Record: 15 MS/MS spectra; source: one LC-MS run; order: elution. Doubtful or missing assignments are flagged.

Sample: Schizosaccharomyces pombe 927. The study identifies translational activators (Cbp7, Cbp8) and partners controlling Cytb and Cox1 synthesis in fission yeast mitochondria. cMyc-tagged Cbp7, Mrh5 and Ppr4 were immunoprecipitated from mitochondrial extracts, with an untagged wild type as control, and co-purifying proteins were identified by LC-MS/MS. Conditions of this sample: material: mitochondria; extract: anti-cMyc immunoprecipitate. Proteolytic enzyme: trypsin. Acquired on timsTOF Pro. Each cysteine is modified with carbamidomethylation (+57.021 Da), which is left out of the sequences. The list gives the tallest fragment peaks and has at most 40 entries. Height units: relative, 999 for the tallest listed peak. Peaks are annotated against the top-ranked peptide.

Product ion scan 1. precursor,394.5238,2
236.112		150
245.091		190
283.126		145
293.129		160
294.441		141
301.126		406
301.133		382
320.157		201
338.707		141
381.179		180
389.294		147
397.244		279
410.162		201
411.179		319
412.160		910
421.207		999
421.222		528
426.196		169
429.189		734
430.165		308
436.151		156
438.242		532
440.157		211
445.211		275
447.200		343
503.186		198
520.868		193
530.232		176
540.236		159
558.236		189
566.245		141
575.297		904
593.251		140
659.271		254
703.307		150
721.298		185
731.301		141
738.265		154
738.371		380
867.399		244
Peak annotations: nothing assigned
Best hit: unidentified
Precursor neutral mass: 787.033 Da

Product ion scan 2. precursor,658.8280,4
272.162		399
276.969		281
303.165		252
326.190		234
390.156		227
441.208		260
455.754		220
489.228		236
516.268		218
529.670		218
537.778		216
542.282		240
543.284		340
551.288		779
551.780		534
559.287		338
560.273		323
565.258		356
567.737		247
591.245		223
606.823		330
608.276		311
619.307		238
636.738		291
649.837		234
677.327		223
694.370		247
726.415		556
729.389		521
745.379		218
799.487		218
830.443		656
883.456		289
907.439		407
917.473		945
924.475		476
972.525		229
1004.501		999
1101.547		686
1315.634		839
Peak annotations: nothing assigned
Best hit: unidentified
Precursor neutral mass: 2631.283 Da

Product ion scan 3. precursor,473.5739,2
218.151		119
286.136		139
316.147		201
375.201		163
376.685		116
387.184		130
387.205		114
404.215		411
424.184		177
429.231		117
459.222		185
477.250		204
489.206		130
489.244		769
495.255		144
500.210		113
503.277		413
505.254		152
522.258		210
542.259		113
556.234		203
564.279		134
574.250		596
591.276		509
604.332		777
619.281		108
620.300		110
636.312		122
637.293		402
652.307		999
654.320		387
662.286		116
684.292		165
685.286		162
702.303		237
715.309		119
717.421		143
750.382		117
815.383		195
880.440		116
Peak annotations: nothing assigned
Best hit: not identified
Precursor neutral mass: 945.133 Da

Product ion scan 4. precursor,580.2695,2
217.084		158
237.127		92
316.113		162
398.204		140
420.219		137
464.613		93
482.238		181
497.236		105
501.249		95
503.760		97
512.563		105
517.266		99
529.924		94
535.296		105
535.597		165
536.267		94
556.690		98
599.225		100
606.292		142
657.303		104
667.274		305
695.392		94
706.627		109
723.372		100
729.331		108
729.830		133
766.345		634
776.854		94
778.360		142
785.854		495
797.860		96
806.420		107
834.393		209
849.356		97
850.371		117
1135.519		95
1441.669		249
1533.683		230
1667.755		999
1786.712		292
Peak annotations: nothing assigned
Best hit: unassigned
Precursor neutral mass: 1158.524 Da

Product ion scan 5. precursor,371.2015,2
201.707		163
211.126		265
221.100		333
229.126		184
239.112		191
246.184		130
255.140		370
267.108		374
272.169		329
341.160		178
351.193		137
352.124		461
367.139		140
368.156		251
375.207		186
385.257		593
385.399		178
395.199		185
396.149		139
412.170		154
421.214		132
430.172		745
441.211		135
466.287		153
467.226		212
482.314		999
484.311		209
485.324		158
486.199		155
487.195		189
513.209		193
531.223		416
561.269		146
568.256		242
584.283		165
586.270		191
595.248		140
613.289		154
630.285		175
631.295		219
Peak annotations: nothing assigned
Best hit: unassigned
Precursor neutral mass: 740.388 Da

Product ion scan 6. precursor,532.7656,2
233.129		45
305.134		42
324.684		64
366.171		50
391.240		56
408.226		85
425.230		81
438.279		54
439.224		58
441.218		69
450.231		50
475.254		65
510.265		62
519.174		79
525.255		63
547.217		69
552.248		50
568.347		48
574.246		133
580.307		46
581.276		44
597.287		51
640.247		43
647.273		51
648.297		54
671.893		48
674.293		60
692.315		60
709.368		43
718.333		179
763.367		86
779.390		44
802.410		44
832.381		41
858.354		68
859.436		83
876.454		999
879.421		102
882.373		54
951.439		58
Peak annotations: nothing assigned
Best hit: no peptide assigned
Precursor neutral mass: 1063.517 Da

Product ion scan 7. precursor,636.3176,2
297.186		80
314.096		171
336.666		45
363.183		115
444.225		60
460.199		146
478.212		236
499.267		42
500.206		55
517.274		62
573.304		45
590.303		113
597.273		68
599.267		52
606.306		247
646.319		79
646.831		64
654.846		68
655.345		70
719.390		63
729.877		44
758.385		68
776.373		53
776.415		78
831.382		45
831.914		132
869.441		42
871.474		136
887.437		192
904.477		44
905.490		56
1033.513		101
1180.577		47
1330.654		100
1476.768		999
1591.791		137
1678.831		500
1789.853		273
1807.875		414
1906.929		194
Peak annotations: nothing assigned
Best hit: unassigned
Precursor neutral mass: 1270.621 Da

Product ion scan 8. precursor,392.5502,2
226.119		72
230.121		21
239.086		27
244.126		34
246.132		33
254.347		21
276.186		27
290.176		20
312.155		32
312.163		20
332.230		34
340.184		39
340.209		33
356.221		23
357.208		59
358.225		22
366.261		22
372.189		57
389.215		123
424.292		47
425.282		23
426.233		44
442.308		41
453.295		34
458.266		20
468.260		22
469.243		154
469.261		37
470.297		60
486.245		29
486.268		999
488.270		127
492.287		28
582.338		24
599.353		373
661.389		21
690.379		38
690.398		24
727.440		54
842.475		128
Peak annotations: nothing assigned
Best hit: none found
Precursor neutral mass: 783.086 Da

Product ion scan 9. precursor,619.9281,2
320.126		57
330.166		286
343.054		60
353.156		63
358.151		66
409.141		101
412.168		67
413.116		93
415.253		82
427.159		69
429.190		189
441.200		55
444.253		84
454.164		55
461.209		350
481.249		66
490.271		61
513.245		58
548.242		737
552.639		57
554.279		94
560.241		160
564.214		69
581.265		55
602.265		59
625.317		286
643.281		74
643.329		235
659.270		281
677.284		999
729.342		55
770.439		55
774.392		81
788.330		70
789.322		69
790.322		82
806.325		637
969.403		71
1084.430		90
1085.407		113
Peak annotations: nothing assigned
Best hit: not identified
Precursor neutral mass: 1237.842 Da

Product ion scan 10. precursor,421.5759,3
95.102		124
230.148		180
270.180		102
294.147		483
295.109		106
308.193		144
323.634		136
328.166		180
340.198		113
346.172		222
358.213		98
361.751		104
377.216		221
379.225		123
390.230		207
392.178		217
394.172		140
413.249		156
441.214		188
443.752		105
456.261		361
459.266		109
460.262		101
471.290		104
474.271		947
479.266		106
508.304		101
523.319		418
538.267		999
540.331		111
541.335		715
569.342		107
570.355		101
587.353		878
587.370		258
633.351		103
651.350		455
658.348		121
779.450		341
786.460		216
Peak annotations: y2 = 294.147, y3 = 441.214, y4 = 538.267, y5 = 651.350, y6 = 779.450, y6(2+) = 390.230, y2-64 = 230.148, y3-64 = 377.216, y4-64 = 474.271, y5-64 = 587.353, internal LPF = 358.213
Best hit: AIADLKLPFM(ox)K [75%] / none of these [25%]
Precursor neutral mass: 1261.706 Da

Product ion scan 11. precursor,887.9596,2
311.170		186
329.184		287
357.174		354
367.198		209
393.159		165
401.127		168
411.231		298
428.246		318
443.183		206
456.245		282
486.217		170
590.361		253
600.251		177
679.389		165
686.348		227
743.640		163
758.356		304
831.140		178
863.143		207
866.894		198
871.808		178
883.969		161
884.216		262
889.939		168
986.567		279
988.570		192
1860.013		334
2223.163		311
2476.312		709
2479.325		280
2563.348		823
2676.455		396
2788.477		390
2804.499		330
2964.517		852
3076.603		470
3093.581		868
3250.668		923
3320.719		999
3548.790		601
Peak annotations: nothing assigned
Best hit: no peptide assigned
Precursor neutral mass: 1773.905 Da

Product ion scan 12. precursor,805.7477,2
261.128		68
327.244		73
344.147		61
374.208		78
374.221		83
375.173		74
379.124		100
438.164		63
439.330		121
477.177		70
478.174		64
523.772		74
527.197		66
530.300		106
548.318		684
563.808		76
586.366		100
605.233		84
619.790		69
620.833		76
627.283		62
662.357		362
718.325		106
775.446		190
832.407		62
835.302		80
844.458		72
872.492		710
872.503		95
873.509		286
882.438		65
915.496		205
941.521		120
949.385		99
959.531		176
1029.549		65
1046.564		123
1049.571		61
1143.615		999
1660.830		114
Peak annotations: nothing assigned
Best hit: not identified
Precursor neutral mass: 1609.481 Da

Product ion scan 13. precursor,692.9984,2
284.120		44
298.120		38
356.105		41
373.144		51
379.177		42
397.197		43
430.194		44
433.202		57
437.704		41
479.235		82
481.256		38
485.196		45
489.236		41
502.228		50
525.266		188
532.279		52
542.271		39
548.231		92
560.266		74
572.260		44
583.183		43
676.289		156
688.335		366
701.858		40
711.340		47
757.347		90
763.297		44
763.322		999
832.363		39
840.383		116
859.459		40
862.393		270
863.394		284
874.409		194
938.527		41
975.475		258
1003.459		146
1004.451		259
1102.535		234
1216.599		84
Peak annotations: nothing assigned
Best hit: not identified
Precursor neutral mass: 1383.982 Da

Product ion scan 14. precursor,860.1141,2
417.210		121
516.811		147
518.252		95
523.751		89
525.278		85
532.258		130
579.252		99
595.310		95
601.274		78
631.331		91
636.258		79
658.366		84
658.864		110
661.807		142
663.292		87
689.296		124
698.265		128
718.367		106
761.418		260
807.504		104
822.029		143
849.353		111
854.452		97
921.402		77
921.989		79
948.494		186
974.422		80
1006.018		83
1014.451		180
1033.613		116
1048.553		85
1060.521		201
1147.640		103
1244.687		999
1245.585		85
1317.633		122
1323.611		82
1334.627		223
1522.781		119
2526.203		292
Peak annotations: nothing assigned
Best hit: unassigned
Precursor neutral mass: 1718.214 Da

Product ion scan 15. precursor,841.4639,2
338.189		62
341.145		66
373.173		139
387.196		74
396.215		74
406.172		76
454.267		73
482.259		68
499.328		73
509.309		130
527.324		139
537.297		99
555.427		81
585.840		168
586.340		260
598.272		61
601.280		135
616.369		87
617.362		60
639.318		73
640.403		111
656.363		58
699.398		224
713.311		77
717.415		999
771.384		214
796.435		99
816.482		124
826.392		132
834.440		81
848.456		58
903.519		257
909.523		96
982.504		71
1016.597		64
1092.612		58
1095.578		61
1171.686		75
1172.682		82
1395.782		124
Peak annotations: nothing assigned
Best hit: not identified
Precursor neutral mass: 1680.913 Da